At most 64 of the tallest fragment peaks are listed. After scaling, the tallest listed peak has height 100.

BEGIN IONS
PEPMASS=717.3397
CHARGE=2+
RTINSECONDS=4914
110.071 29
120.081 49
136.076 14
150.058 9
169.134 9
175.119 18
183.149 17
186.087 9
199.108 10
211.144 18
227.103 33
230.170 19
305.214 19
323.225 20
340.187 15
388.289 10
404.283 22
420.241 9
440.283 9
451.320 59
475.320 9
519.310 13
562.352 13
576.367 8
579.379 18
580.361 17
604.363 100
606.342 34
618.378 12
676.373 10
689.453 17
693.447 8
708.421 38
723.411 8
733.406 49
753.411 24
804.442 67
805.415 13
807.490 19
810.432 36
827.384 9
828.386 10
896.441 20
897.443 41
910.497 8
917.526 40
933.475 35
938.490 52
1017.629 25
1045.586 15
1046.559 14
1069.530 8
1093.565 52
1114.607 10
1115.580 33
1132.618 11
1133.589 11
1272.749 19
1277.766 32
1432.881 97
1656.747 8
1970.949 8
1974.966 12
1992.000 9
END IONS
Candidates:
* [TMTpro]-VSDFGQMASGM - 0.98
PTMs: a TMTpro tag on the N-terminus
Elemental formula: C54[13C]7H97N13[15N]2O20S2
Monoisotopic mass: 1432.6651 Da
Precursor error: -0.2 ppm
Cleavages seen: 7 of 10
Cleavage: one end was not made by the enzyme
What each peak is: [(120.081, "Imm-F"), (150.058, "y1+"), (305.214, "tag ion"), (404.283, "b1+"), (606.342, "b3+"), (753.411, "b4+"), (810.432, "b5+"), (910.497, "a6+"), (938.490, "b6+"), (1069.530, "b7+")]

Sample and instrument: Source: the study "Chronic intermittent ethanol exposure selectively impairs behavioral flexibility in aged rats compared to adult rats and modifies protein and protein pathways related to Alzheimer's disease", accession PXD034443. Source organism: Rattus norvegicus. Sample details: material: hippocampus; time: young adult (8 weeks old at start); tmt mix: ethanol gavage and water gavage rats; fraction: 24. The proteins were cleaved with trypsin. Instrument: Q Exactive HF.